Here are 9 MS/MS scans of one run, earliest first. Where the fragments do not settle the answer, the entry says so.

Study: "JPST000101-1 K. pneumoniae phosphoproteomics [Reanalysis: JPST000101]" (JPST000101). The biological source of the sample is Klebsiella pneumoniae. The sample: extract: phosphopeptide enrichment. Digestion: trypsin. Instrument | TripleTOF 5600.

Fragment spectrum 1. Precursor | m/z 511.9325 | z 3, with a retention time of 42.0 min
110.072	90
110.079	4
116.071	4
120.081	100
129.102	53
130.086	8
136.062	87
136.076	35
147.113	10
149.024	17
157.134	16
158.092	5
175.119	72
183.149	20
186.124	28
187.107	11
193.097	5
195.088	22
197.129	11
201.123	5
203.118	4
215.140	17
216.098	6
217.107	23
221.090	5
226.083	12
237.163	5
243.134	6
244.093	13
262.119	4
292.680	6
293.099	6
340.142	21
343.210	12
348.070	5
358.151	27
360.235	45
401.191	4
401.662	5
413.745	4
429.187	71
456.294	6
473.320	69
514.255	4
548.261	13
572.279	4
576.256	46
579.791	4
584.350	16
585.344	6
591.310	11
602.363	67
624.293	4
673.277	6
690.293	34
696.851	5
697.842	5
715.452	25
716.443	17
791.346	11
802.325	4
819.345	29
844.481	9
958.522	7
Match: HGYAFNELELGKR, probability 99%
Mods: none; Theoretical neutral mass: 1532.7736 Da; Backbone bonds with an ion: 10 of 12; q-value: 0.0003; From protein: Macrodomain Ori protein (yifE, A0A332K528); Species: Klebsiella pneumoniae; Precursor neutral mass: 1532.776 Da; Stretches of unproven order: H1-G2, G11-K12
Fragment ions: imm. H at 110.07, imm. F at 120.08, imm. Y at 136.08, y1-NH3 at 158.09, y1 at 175.12, internal GK at 186.12, internal GY-CO at 193.10, b2 at 195.09, internal EL-CO at 215.14, internal NE-CO at 216.10, internal GY at 221.09, internal NE-H2O at 226.08, y4^2+ at 237.16, internal EL at 243.13, internal NE at 244.09, internal FN at 262.12, y5-H2O^2+ at 292.68, b3-H2O at 340.14, y3-NH3 at 343.21, b3 at 358.15, y3 at 360.24, a4 at 401.19, b7-NH3^2+ at 401.66, y7-H2O^2+ at 413.75, b4 at 429.19, y4-NH3 at 456.29, y4 at 473.32, a5 at 548.26, b5 at 576.26, y5-H2O at 584.35, y5-NH3 at 585.34, y5 at 602.36, b6-NH3 at 673.28, b6 at 690.29, y6 at 715.45, a7 at 791.35, b7-NH3 at 802.33, b7 at 819.35, y7 at 844.48, y8 at 958.52

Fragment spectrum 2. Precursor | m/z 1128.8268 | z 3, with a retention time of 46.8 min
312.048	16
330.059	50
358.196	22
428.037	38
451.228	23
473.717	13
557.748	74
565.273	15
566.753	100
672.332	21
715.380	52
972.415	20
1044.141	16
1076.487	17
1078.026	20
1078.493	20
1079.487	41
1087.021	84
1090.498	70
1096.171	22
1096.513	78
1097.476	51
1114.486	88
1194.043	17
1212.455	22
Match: S[Phospho]RQSSERDADPQINFDDVDLDADEGRPTR, probability 25%; or SRQSS[Phospho]ERDADPQINFDDVDLDADEGRPTR, probability 15%; or SRQS[Phospho]SERDADPQINFDDVDLDADEGRPTR, probability 15%
The peaks do not settle the modification site.
Precursor neutral mass: 3383.459 Da
Fragment ions under the best match: y6^2+ at 358.20, y8^2+ at 451.23, b10-H3PO4^2+ at 557.75, y10^2+ at 565.27, y12^2+ at 672.33, y6 at 715.38, b17-H3PO4^2+ at 972.42, y19-H2O^2+ at 1078.03, y19-NH3^2+ at 1078.49, b19-H3PO4^2+ at 1079.49, y19^2+ at 1087.02, prec-H3PO4^3+ at 1096.17, prec-H3PO4^3+ 13C at 1096.51, b10-H3PO4 at 1114.49, b10 at 1212.46

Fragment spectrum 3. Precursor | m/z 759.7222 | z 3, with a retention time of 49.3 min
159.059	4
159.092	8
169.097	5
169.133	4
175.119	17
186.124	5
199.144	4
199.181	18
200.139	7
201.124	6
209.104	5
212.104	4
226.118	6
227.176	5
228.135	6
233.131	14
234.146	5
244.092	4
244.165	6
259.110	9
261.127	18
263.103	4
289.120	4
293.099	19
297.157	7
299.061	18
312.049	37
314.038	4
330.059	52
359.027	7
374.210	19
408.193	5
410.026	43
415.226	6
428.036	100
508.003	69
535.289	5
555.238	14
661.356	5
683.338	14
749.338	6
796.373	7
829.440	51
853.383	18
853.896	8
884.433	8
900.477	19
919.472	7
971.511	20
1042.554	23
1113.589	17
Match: LIM[Oxidation]IFDSAEGAAAAAPAQEEKK, probability 90%
Mods: oxidation on M3; Theoretical neutral mass: 2276.1358 Da; Backbone bonds with an ion: 8 of 21; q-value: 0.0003; Precursor neutral mass: 2276.145 Da; Stretches of unproven order: I4-A11, P16-A17, Q18-K22
Fragment ions: a2 at 199.18, b2 at 227.18, internal PAQ at 297.16, b3 at 374.21, internal M[Oxidation]IF at 408.19, y7^2+ at 415.23, internal PAQEE at 555.24, y5 at 661.36, internal PAQEEK at 683.34, y7 at 829.44, y8 at 900.48, y9 at 971.51, y10 at 1042.55, y11 at 1113.59

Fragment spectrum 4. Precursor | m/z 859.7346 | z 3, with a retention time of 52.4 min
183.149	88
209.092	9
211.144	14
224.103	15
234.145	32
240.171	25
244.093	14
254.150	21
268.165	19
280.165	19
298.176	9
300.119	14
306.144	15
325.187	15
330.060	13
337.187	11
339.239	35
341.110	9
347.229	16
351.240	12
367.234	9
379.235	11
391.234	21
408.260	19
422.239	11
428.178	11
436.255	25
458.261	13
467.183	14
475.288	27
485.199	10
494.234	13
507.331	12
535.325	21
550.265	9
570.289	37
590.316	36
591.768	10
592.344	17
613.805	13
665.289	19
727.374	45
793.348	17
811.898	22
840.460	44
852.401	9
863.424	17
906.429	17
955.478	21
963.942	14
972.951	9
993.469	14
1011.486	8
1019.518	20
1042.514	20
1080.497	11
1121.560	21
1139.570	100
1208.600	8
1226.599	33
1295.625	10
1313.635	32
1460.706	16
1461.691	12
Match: VGPIS[Phospho]VGPSGGEFSSPSDLHDQLSK, probability 90%; or VGPISVGPS[Phospho]GGEFSSPSDLHDQLSK, probability 5%
The peaks do not settle the modification site.
Mods: phosphorylation on S5; Theoretical neutral mass: 2576.1796 Da; Backbone bonds with an ion: 16 of 24; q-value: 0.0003; Precursor neutral mass: 2576.182 Da; Stretches of unproven order: V1-P3, S5-V6, G7-S9, G10-E12, S24-K25
Fragment ions under the best match: internal PI-CO at 183.15, internal PI at 211.14, y2 at 234.15, internal DQ at 244.09, b3 at 254.15, internal GPI at 268.17, internal PSD at 300.12, a4 at 339.24, y3 at 347.23, b4 at 367.23, internal PSGGE at 428.18, b5-H3PO4 at 436.26, y4-NH3 at 458.26, y4 at 475.29, internal LHDQ at 494.23, b6-H3PO4 at 535.33, internal PSDLH at 550.27, y10^2+ at 570.29, y5 at 590.32, b7-H3PO4 at 592.34, y11^2+ at 613.81, internal PSDLHD at 665.29, y6 at 727.37, y7 at 840.46, y16^2+ at 852.40, y8 at 955.48, y19-H2O^2+ at 963.94, y19^2+ at 972.95, b12-H3PO4 at 1019.52, y9 at 1042.51, y10-H2O at 1121.56, y10 at 1139.57, y11-H2O at 1208.60, y11 at 1226.60, y12-H2O at 1295.63, y12 at 1313.64, y13 at 1460.71

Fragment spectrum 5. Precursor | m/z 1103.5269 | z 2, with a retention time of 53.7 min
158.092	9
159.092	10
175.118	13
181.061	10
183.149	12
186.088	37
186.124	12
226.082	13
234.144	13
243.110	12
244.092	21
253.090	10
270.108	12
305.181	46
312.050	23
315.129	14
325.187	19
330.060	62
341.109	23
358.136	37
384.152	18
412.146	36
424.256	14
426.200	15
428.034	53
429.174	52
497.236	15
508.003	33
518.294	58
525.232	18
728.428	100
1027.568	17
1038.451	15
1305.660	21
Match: NAGDAIMEVYDGNQPINVASK, probability 99%
Mods: none; Theoretical neutral mass: 2205.0372 Da; Backbone bonds with an ion: 10 of 20; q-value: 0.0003; Precursor neutral mass: 2205.039 Da; Stretches of unproven order: N1-A2, I6-V9, Y10-D11, G12-Q14, P15-I16, N17-V18, S20-K21
Fragment ions: a2 at 158.09, b2 at 186.09, b3-NH3 at 226.08, y2 at 234.14, b3 at 243.11, internal AGD at 244.09, y3 at 305.18, internal AGDA at 315.13, internal PIN at 325.19, b4-NH3 at 341.11, b4 at 358.14, b5-NH3 at 412.15, internal PINV at 424.26, b5 at 429.17, y5 at 518.29, b6-NH3 at 525.23, y7 at 728.43, y10 at 1027.57, y12 at 1305.66

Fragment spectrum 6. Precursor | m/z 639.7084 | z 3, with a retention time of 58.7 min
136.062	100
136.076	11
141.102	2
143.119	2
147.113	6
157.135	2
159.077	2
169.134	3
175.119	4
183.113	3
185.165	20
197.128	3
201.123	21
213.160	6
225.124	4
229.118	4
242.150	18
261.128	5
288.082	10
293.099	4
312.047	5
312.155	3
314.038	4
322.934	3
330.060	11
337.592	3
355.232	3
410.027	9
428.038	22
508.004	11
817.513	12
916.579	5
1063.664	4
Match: IQLVGDDLFVTNTKILK, probability 90%
Mods: none; Theoretical neutral mass: 1916.0983 Da; Backbone bonds with an ion: 6 of 16; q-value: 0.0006; From protein: Enolase (eno, A6TD53); Species: Klebsiella pneumoniae; Precursor neutral mass: 1916.103 Da; Stretches of unproven order: I1-Q2, V4-L8, T11-L16
Fragment ions: y1 at 147.11, b2-NH3 at 225.12, b2 at 242.15, b3 at 355.23, y7 at 817.51, y8 at 916.58, y9 at 1063.66

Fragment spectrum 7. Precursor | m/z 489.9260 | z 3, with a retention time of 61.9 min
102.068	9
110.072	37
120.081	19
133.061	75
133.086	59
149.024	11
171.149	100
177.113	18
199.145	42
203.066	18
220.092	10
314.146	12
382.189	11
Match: VVANQIIHMLESN, probability 90%
Mods: none; Theoretical neutral mass: 1466.7551 Da; Backbone bonds with an ion: 3 of 12; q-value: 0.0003; From protein: Shikimate kinase 1 (aroK, A6TF14); Species: Klebsiella pneumoniae; Precursor neutral mass: 1466.756 Da; Stretches of unproven order: A3-E11
Fragment ions: imm. H at 110.07, y1 at 133.06, a2 at 171.15, b2 at 199.15, y2-NH3 at 203.07, y2 at 220.09, internal ANQ at 314.15, internal IHM at 382.19

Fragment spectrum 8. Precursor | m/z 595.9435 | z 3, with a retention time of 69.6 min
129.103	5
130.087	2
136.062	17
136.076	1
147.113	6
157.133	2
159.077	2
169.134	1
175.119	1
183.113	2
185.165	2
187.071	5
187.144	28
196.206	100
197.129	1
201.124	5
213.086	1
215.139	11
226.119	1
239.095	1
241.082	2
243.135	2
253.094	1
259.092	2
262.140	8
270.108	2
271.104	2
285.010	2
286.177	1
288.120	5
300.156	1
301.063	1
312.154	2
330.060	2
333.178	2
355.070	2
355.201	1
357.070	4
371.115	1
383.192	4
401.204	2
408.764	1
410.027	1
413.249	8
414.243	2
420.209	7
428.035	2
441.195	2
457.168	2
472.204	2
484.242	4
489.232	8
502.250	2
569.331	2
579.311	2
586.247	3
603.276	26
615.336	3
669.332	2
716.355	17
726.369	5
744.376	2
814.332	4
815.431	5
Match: TLADTLEEVLNS[Phospho]SADK, probability 95%
Mods: phosphorylation on S12; Theoretical neutral mass: 1784.8081 Da; Backbone bonds with an ion: 11 of 15; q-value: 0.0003; Precursor neutral mass: 1784.809 Da; Stretches of unproven order: T1-L2, E8-V9, L10-S12
Fragment ions: y1-H2O at 129.10, y1-NH3 at 130.09, y1 at 147.11, internal SA at 159.08, internal AD at 187.07, a2 at 187.14, b2-H2O at 197.13, b2 at 215.14, internal EE-H2O at 241.08, internal LE at 243.14, internal EE at 259.09, y2 at 262.14, internal ADT-H2O at 270.11, b3 at 286.18, internal ADT at 288.12, internal LAD at 300.16, y3 at 333.18, b4-H2O at 383.19, b4 at 401.20, y4 at 420.21, b5-H2O at 484.24, y5-H3PO4 at 489.23, b5 at 502.25, y10^2+ at 586.25, y6-H3PO4 at 603.28, b6 at 615.34, y7-H3PO4 at 716.36, b7-H2O at 726.37, b7 at 744.38, y7 at 814.33, y8-H3PO4 at 815.43

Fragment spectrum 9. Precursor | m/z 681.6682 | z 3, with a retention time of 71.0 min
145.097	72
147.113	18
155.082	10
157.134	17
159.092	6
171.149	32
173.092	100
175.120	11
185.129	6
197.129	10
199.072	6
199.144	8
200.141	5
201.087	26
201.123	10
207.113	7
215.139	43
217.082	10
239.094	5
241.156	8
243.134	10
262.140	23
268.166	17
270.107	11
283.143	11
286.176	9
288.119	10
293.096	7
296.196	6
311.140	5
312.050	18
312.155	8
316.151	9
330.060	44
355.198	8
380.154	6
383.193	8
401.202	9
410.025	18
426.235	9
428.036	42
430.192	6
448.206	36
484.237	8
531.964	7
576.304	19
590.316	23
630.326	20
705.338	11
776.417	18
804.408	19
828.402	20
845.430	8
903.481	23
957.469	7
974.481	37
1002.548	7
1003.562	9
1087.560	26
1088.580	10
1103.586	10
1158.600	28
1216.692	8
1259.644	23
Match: TAIESALTALES[Phospho]SLKGEDK, probability 95%
Mods: phosphorylation on S12; Theoretical neutral mass: 2041.9820 Da; Backbone bonds with an ion: 7 of 18; From protein: Chaperone protein DnaK (dnaK, A6T4F4); Species: Klebsiella pneumoniae; Precursor neutral mass: 2041.983 Da; Stretches of unproven order: T1-A2, E4-S12, S13-L14, G16-E17
Fragment ions: a2 at 145.10, y1 at 147.11, b2-H2O at 155.08, internal AI-CO at 157.13, b2 at 173.09, internal AI at 185.13, internal LT-H2O at 197.13, internal ES-H2O at 199.07, internal SL at 201.12, internal LT at 215.14, internal ES at 217.08, internal IE at 243.13, y2 at 262.14, b3-H2O at 268.17, internal ESA-H2O at 270.11, b3 at 286.18, internal ESA at 288.12, internal AIES at 401.20, y4-H2O at 430.19, y4 at 448.21, b5-H2O at 484.24, y5 at 576.30, y12-H3PO4^2+ at 630.33, y7 at 776.42, y8-H3PO4 at 845.43, y9-H3PO4 at 974.48, y10-H3PO4 at 1087.56, y11-H3PO4 at 1158.60, y12-H3PO4 at 1259.64
Another precursor seems to contribute: AEFYSEVLTVVVDGKEEK [z=3] - b2 at 201.09, y5 at 590.32, y7 at 804.41, y8 at 903.48, y9 at 1002.55